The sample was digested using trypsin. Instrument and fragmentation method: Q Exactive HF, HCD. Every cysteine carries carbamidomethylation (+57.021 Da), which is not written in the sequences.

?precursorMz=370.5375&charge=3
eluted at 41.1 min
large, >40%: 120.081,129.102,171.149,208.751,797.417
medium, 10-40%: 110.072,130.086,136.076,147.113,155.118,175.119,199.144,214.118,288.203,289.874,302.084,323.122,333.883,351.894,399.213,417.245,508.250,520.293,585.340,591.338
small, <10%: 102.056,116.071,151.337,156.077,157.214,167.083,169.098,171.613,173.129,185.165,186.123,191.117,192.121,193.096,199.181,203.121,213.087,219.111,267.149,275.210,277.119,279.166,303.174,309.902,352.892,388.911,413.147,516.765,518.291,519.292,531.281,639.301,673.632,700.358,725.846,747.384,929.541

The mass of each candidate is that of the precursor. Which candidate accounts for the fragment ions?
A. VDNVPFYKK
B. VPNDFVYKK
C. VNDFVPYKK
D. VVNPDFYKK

Option D, VVNPDFYKK. Matched ions (b and y): 3 for A, 2 for B, 3 for C and 6 for D.

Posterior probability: 99%
Fragment matches:
120.081 → imm F
129.102 → y1-H2O
130.086 → y1-NH3
136.076 → imm Y
147.113 → y1
171.149 → a2
199.144 → b2
275.210 → y2
399.213 → y6²⁺
585.340 → y4
797.417 → y6